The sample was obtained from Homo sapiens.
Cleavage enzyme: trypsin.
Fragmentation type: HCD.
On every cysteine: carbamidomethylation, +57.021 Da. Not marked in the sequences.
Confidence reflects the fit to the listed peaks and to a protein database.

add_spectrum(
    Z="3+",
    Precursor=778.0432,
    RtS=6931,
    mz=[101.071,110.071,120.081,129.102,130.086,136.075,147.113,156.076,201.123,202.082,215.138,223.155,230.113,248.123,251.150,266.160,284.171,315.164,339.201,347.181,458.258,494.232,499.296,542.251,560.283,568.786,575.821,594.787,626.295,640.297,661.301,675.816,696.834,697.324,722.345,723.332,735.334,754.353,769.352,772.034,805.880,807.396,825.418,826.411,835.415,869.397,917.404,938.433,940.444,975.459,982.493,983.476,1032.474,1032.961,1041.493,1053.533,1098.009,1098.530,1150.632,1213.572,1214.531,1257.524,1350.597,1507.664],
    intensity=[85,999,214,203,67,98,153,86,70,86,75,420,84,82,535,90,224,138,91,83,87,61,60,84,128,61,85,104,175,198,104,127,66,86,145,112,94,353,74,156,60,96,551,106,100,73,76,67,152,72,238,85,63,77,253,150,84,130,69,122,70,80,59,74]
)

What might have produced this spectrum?
- HLNEIDLFHCIDPNDSKHK (prob. 99%)

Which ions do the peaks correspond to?
110.07 = imm(H), 120.08 = imm(F), 129.10 = y(1)-H2O, 130.09 = y(1)-NH3, 147.11 = y(1), 223.16 = a(2), 251.15 = b(2), 266.16 = y(2)-H2O, 284.17 = y(2), 347.18 = b(3)-H2O, 494.23 = b(4), 499.30 = y(4), 560.28 = b(9)^2, 640.30 = b(10)^2, 675.82 = y(11)^2, 696.83 = b(11)^2, 722.35 = b(6), 754.35 = b(12)^2, 772.03 = precursor-H2O^3, 805.88 = y(13)^2, 807.40 = y(7)-H2O, 825.42 = y(7), 835.42 = b(7), 917.40 = b(15)^2, 940.44 = y(8), 975.46 = y(16)-H2O^2, 982.49 = b(8), 1032.47 = y(17)-H2O^2, 1032.96 = y(17)-NH3^2, 1041.49 = y(17)^2, 1053.53 = y(9), 1098.01 = y(18)^2, 1213.57 = y(10), 1350.60 = y(11)

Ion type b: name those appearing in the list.
b2, b4, b6, b7, b8, b9, b10, b11, b12 and b15.

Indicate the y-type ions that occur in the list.
y1, y2, y4, y7, y8, y9, y10, y11, y13, y17 and y18.